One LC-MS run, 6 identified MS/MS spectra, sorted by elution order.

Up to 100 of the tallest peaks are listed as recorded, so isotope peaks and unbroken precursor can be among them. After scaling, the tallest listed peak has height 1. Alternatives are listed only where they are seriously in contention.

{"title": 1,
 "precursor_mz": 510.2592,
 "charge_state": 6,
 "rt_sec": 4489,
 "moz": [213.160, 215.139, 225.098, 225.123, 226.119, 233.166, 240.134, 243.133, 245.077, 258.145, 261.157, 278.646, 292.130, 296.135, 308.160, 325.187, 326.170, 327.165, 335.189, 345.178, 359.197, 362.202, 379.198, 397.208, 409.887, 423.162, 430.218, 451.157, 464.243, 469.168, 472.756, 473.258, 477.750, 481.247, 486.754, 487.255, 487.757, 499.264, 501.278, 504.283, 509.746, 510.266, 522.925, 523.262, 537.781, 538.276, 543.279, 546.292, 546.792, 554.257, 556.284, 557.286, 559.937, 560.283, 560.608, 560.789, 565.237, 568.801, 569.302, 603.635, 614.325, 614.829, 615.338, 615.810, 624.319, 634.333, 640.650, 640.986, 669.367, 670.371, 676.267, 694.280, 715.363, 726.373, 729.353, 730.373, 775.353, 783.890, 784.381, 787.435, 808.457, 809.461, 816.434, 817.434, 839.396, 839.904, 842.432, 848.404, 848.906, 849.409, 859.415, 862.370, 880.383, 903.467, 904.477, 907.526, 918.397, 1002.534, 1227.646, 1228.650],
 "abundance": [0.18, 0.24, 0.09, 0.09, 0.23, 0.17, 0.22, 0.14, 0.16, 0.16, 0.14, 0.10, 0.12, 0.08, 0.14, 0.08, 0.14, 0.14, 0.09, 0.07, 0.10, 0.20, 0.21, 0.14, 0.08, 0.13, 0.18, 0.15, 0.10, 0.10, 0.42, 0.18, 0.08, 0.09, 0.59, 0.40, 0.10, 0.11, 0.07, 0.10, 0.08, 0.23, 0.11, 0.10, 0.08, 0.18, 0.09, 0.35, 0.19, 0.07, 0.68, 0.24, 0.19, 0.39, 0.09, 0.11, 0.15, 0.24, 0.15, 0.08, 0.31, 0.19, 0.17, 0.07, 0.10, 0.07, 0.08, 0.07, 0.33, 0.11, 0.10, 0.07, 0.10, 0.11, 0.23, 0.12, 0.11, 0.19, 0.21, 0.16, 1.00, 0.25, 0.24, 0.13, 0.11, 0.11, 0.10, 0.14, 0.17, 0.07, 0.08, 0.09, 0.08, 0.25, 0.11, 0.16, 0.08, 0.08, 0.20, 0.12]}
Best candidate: KETAGKDELFQLEDSHPQVSFIGHTNK as its M+1 isotope
How sure: confident
Bonds covered: 19 of 26; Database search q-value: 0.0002; Order not shown by the fragments: K1-E2, A4-D7, S15-H16, P17-Q18, N26-K27
Annotation: int EL-CO at 215.139 | int SH at 225.098 | int EL-H2O at 225.123 | int PQ at 226.119 | b2-H2O at 240.134 | int EL at 243.133 | int DE at 245.077 | b2 at 258.145 | y2 at 261.157 | y5^2+ at 278.646 | int GHT at 296.135 | int PQV at 325.187 | y6^2+ at 335.189 | y3-NH3 at 345.178 | b3 at 359.197 | y3 at 362.202 | y11^3+ at 409.887 | b8^2+ at 430.218 | int EDSH at 469.168 | b9-H2O^2+ at 477.750 | y4-H2O at 481.247 | b9^2+ at 486.754 | b9^2+ 13C at 487.255 | b9^2+ 13C2 at 487.757 | y4 at 499.264 | y14^3+ at 522.925 | y14^3+ 13C at 523.262 | y5-H2O at 538.276 | y5 at 556.284 | y5 13C at 557.286 | b10^2+ at 560.283 | b10^2+ 13C at 560.789 | y16^3+ at 603.635 | y11^2+ at 614.325 | y11^2+ 13C at 614.829 | b11-NH3^2+ at 615.810 | b11^2+ at 624.319 | y6 at 669.367 | y6 13C at 670.371 | y13^2+ at 726.373 | b7 at 730.373 | y14^2+ at 783.890 | y7 at 816.434 | y7 13C at 817.434 | y15-H2O^2+ at 839.396 | y15-H2O^2+ 13C at 839.904 | y15^2+ at 848.404 | y15^2+ 13C at 848.906 | y15^2+ 13C2 at 849.409 | b8 at 859.415 | y8 at 903.467 | y8 13C at 904.477 | y9 at 1002.534 | y11 at 1227.646 | y11 13C at 1228.650

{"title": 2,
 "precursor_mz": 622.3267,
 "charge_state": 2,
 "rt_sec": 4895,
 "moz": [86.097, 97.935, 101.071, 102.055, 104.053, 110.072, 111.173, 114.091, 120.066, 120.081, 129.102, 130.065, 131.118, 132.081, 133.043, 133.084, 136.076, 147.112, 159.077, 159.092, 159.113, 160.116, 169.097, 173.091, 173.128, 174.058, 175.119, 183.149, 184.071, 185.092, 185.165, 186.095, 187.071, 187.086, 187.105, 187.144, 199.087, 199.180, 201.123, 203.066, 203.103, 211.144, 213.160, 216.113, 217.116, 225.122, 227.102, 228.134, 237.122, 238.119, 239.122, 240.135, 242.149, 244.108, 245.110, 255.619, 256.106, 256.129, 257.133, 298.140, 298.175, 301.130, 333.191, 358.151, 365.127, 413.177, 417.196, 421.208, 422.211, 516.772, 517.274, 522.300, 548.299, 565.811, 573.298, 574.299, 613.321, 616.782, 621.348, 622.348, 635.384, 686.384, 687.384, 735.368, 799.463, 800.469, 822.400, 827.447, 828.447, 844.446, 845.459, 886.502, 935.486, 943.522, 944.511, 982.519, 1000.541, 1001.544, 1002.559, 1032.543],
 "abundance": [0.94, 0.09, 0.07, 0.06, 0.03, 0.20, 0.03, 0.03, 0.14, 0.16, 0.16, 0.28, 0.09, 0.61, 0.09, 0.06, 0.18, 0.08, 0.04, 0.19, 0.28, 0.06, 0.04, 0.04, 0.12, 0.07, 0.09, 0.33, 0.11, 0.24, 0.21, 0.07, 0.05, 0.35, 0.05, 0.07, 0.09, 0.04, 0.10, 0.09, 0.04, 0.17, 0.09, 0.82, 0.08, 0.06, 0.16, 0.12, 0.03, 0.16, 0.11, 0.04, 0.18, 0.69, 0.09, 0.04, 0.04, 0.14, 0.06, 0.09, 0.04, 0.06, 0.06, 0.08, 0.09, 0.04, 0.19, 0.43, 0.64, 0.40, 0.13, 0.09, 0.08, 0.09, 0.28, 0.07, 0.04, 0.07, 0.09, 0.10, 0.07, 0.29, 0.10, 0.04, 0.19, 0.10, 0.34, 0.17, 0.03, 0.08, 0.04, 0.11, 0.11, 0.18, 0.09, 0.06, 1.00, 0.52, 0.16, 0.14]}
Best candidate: GWGGSLLRPEAT
How sure: confident
Bonds covered: 8 of 11; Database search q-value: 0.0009; Order not shown by the fragments: G1-W2, P9-A11
Annotation: immonium L/I at 86.097 | y1-H2O at 102.055 | y1 at 120.066 | immonium W at 159.092 | y2-H2O at 173.091 | a2 at 216.113 | a2 13C at 217.116 | b2 at 244.108 | b2 13C at 245.110 | int PEA at 298.140 | b3 at 301.130 | b4 at 358.151 | y4 at 417.196 | y5 at 573.298 | y5 13C at 574.299 | p-H2O^2+ at 613.321 | y6 at 686.384 | y6 13C at 687.384 | y7 at 799.463 | y7 13C at 800.469 | b8 at 827.447 | b8 13C at 828.447 | y8 at 886.502 | y9 at 943.522 | y10-H2O at 982.519 | y10 at 1000.541 | y10 13C at 1001.544

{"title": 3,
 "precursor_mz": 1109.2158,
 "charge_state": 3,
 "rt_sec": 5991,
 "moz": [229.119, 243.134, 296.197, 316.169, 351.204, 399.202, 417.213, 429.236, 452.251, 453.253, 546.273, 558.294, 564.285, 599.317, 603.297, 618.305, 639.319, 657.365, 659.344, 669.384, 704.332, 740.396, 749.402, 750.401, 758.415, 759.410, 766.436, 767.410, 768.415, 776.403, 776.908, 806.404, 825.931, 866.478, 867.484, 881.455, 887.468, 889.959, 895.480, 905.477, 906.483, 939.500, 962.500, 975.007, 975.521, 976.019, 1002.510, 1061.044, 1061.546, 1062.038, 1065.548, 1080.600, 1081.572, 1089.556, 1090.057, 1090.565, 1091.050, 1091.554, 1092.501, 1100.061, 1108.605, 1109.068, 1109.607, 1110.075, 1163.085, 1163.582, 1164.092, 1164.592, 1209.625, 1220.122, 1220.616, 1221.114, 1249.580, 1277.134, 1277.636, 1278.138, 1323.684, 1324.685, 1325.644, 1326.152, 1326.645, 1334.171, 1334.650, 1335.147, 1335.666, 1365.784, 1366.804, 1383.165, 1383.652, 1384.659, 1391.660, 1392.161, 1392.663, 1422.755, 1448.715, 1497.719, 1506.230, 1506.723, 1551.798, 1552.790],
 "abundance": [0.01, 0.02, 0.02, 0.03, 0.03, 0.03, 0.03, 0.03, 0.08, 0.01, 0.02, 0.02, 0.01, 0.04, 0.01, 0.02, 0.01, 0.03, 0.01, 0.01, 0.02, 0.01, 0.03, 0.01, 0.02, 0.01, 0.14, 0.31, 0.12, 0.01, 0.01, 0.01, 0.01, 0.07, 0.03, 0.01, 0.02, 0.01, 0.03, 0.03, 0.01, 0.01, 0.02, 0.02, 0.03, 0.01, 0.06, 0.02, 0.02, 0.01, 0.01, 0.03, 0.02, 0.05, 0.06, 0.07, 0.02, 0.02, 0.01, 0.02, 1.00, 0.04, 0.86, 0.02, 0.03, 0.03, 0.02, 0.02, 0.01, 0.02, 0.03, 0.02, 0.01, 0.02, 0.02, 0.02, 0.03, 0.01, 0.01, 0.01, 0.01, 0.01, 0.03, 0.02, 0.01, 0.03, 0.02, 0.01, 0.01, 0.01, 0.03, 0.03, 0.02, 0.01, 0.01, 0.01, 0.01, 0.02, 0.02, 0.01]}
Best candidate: LTVDLDNNNFGGDAVQVEVNEGKEPPHFLR as its M+2 isotope
How sure: probable
Alternative assignments: LTVDLDN[Deamidated]NNFGGDAVQVEVNEGKEPPHFLR as its M+1 isotope [unlikely]
Bonds covered: 20 of 29; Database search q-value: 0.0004; Order not shown by the fragments: L1-D4, G12-D13, G22-K23, P26-R30
Annotation for the first candidate: b3-H2O at 296.197 | b4 at 429.236 | int KEPP at 452.251 | int KEPP 13C at 453.253 | y5 at 669.384 | y6-NH3 at 749.402 | y6-NH3 13C at 750.401 | y6 at 766.436 | y13^2+ at 776.403 | y13^2+ 13C at 776.908 | y14^2+ at 825.931 | y15-NH3^2+ at 881.455 | y15^2+ at 889.959 | y7 at 895.480 | y16^2+ at 939.500 | y17^2+ at 975.007 | y19^2+ at 1061.044 | y19^2+ 13C at 1061.546 | y9 at 1080.600 | y20^2+ at 1089.556 | y20^2+ 13C at 1090.057 | y20^2+ 13C2 at 1090.565 | y21^2+ at 1163.085 | y21^2+ 13C at 1163.582 | y21^2+ 13C2 at 1164.092 | y21^2+ 13C3 at 1164.592 | y10 at 1209.625 | y22^2+ at 1220.122 | y22^2+ 13C at 1220.616 | y22^2+ 13C2 at 1221.114 | y23^2+ at 1277.134 | y23^2+ 13C at 1277.636 | y23^2+ 13C2 at 1278.138 | y11 at 1323.684 | y11 13C at 1324.685 | y24-NH3^2+ at 1325.644 | y24-NH3^2+ 13C at 1326.152 | y24-NH3^2+ 13C2 at 1326.645 | y24^2+ at 1334.171 | y25-NH3^2+ at 1383.165 | y25^2+ at 1391.660 | y25^2+ 13C at 1392.161 | y25^2+ 13C2 at 1392.663 | y12 at 1422.755 | y13 at 1551.798 | y13 13C at 1552.790

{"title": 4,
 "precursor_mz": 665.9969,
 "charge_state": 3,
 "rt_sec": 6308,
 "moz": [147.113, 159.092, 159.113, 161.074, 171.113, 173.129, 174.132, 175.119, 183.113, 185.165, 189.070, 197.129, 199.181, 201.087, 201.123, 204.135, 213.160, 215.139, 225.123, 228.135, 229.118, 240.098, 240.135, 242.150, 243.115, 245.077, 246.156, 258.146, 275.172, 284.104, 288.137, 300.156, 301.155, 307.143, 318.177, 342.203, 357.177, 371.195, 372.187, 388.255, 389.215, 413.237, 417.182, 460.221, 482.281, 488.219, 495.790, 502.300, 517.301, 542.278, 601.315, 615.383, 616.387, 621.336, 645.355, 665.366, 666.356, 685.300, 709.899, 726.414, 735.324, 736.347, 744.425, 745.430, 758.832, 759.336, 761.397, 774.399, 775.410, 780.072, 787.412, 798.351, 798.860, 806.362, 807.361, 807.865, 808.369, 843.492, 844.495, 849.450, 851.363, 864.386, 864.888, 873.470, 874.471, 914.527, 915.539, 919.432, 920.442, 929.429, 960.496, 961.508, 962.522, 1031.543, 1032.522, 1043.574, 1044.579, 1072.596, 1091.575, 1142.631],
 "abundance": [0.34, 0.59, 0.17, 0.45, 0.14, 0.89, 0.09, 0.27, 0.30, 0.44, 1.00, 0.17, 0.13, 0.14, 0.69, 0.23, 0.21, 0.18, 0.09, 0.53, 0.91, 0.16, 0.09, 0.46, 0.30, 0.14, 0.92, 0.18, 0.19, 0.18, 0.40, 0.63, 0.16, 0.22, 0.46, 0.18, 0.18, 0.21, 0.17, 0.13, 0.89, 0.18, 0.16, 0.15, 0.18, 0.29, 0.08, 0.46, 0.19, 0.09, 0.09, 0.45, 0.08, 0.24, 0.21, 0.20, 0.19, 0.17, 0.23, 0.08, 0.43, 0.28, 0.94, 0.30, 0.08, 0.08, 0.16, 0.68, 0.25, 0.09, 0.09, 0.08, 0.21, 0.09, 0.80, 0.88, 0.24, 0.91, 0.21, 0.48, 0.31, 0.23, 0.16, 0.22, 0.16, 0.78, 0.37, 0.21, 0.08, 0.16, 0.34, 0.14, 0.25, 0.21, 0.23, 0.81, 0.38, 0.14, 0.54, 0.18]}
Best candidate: FKEAMDELASVEQELQK as its M+1 isotope
How sure: probable
Bonds covered: 10 of 16; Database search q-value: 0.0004; Order not shown by the fragments: F1-E7
Annotation: y1 at 147.113 | y2-NH3 at 258.146 | y2 at 275.172 | y3 at 388.255 | b7-H2O^2+ at 417.182 | y4 at 517.301 | y5 at 645.355 | y6 at 774.399 | b7 at 851.363 | y7 at 873.470 | y7 13C at 874.471 | y8 at 960.496 | y8 13C at 961.508 | y9 at 1031.543

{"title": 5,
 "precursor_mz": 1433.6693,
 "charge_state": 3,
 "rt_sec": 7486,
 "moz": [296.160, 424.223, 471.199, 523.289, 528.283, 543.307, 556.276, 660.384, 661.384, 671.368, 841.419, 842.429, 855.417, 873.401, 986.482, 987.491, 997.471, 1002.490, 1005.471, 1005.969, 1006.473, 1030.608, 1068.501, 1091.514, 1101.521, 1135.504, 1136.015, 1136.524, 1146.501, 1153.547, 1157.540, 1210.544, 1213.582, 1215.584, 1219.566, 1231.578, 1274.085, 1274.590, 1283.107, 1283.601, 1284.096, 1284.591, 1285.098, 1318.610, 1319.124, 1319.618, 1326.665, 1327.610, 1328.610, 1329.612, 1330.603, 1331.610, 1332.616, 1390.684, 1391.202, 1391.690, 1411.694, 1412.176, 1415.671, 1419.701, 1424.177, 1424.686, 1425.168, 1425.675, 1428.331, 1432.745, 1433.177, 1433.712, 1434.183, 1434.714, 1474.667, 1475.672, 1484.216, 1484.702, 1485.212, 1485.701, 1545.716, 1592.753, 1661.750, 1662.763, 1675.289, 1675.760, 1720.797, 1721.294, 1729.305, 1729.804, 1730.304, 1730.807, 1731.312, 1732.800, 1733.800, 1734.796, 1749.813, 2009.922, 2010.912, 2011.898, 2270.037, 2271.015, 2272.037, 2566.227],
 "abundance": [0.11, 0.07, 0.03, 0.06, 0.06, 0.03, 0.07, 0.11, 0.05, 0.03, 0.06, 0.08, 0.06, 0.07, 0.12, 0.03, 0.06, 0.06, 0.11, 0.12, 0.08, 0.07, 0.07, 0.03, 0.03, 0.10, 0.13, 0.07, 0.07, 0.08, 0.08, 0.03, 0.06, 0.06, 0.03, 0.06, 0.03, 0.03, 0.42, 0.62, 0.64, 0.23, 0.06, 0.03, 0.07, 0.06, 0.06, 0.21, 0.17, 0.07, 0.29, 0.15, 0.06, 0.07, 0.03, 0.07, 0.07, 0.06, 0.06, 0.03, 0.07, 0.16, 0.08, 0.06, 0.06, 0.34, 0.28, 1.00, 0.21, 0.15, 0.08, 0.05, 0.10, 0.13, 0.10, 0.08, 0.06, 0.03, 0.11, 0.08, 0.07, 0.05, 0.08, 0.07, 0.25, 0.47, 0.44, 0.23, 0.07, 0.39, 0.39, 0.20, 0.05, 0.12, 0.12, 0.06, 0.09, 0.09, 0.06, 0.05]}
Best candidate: GNDEVFVVHAFDPYAAPPTPYPYGFAFPEDWEQHMKK as its M+2 isotope
How sure: confident
Bonds covered: 16 of 36; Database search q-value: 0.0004; Order not shown by the fragments: G1-H9, P13-A15, P17-T19, P20-Y21, P22-Y23, G24-F25, P28-E29, W31-E32, H34-K37
Annotation: int PPT at 296.160 | int HAFD at 471.199 | y4 at 543.307 | int PPTPY at 556.276 | y5 at 671.368 | y7 at 986.482 | y7 13C at 987.491 | b9 at 997.471 | y16^2+ at 1005.471 | y16^2+ 13C at 1005.969 | y16^2+ 13C2 at 1006.473 | b10 at 1068.501 | y8 at 1101.521 | y18^2+ at 1135.504 | y18^2+ 13C at 1136.015 | y18^2+ 13C2 at 1136.524 | b11 at 1215.584 | y21-H2O^2+ at 1274.085 | y21-H2O^2+ 13C at 1274.590 | y21^2+ at 1283.107 | y21^2+ 13C at 1283.601 | y21^2+ 13C2 at 1284.096 | y21^2+ 13C3 at 1284.591 | y10 at 1327.610 | y10 13C at 1328.610 | y10 13C2 at 1329.612 | b12 at 1330.603 | b12 13C at 1331.610 | b12 13C2 at 1332.616 | b26^2+ at 1412.176 | y11 at 1474.667 | y11 13C at 1475.672 | y25^2+ at 1484.216 | y12 at 1545.716 | b15 at 1661.750 | b15 13C at 1662.763 | y13-NH3 at 1675.760 | b16 at 1732.800 | b16 13C at 1733.800 | b16 13C2 at 1734.796 | y14 at 1749.813 | y16 at 2009.922 | y16 13C at 2010.912 | y18 at 2270.037

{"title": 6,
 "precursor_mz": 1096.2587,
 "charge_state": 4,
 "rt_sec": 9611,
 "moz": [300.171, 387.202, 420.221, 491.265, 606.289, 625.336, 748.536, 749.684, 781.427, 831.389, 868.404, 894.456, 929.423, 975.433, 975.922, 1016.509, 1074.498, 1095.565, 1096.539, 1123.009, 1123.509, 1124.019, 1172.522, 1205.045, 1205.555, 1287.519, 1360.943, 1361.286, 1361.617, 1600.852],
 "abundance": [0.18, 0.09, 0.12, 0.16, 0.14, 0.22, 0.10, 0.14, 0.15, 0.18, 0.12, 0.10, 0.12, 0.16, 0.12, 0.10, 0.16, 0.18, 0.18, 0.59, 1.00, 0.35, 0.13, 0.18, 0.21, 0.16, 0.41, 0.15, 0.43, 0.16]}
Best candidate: WISADDLAAM[Oxidation]YKDFISQYPVVSIEDAFDQDHWDAWSK as its M+3 isotope
How sure: probable
Bonds covered: 11 of 36; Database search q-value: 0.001; Order not shown by the fragments: W1-I2, A4-Y18, S22-F27, Q29-D30, H31-W32, W35-K37
Annotation: b2 at 300.171 | b3 at 387.202 | y3 at 420.221 | y4 at 491.265 | y5 at 606.289 | y7 at 929.423 | y16^2+ at 975.433 | y18^2+ at 1074.498 | y19^2+ at 1123.009 | y19^2+ 13C at 1123.509 | y19^2+ 13C2 at 1124.019 | y9 at 1172.522 | y10 at 1287.519

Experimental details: The sample analysed here came from Nematostella vectensis. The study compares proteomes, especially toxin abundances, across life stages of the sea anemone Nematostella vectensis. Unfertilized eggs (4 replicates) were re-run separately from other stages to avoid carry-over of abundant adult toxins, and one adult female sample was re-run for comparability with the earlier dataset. Protein digestion was performed with trypsin. Note that the data were acquired on Q Exactive with HCD fragmentation.